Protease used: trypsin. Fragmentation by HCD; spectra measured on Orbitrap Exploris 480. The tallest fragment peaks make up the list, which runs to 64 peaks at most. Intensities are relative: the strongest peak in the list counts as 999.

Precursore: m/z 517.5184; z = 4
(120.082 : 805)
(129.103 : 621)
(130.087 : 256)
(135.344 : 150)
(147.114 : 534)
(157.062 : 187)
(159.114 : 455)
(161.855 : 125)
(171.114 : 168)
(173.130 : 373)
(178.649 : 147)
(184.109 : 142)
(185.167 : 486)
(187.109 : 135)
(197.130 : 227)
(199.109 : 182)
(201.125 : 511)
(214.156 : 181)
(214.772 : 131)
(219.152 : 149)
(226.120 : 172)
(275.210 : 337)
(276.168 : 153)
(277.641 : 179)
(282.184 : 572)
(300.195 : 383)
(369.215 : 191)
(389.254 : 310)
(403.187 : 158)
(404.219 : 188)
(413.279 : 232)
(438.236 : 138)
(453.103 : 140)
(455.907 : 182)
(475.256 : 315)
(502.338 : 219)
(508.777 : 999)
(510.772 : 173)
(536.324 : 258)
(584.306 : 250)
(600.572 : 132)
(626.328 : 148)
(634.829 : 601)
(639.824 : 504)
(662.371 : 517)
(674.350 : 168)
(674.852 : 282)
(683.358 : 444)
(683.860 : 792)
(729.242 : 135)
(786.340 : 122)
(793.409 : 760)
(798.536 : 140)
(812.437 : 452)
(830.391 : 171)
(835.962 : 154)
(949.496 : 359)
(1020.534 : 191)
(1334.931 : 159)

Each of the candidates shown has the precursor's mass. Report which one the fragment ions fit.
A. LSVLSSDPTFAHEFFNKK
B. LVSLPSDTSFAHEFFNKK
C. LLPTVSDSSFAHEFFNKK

A, peptide LSVLSSDPTFAHEFFNKK. Matched b and y fragment ions: 16 for A, 12 for B and 10 for C.

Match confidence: secure, 99%
Peaks accounted for:
- y1, 147.11
- y2, 275.21
- y3, 389.25
- y4, 536.32
- y6, 812.44
- y7, 949.50
- y7^2, 475.26
- y8, 1020.53
- y8^2, 510.77
- y9^2, 584.31
- y10^2, 634.83
- y11^2, 683.36
- y11^3, 455.91
- b2, 201.13
- b3, 300.20
- b4, 413.28
- y1-H2O, 129.10
- y1-NH3, 130.09
- y11-H2O^2, 674.35
- b3-H2O, 282.18
- a2, 173.13
- SV-CO internal, 159.11
- PT-CO internal, 171.11
- SV internal, 187.11
- PT internal, 199.11
- LSSD internal, 403.19
- imm(F), 120.08